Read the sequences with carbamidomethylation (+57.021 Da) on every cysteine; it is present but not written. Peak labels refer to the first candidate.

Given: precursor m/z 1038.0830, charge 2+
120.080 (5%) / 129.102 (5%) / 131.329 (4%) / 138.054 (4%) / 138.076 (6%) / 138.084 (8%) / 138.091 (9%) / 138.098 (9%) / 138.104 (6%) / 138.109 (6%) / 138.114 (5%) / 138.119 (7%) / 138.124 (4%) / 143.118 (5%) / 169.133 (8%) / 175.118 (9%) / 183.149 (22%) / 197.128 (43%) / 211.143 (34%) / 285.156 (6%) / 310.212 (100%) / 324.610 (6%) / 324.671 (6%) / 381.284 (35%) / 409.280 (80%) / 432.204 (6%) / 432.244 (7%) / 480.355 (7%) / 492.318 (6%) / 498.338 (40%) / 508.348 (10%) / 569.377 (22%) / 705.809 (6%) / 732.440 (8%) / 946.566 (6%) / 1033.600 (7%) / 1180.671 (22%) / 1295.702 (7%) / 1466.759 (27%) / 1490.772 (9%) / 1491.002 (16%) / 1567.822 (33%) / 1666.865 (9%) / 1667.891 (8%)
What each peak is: 175.118 -> y1+ +R; 498.338 -> y4+ +PLI; 569.377 -> y5+ +A; 732.440 -> y6+ +Y; 946.566 -> y8+ +TL; 1033.600 -> y9+ +S; 1180.671 -> y10+ +F; 1295.702 -> y11+ +D; 1466.759 -> y13+ +GN; 1666.865 -> y15+ +VT; 197.128 -> b2+ +VP; 310.212 -> b3+ +I; 409.280 -> b4+ +V; 508.348 -> b5+ +V; 169.133 -> a2+; 381.284 -> a4+; 480.355 -> a5+; 183.149 -> int. PI-CO; 211.143 -> int. PI; 120.080 -> F immonium
Proposed peptides:
- VPIVVTGNDFSTLYAPLIR, 99%
Mods: none
Matched intensity: 73%
Bond coverage: 13 of 18
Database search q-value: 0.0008
Residues the ladder does not order: V1-P2, G7-N8, T12-L13, P16-I18

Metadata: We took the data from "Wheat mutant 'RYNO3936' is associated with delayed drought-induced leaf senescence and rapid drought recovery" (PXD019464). The sample was taken from Triticum aestivum. Sample details: material: leaf. enzyme=trypsin. Tandem mass spectra were obtained on Orbitrap Fusion.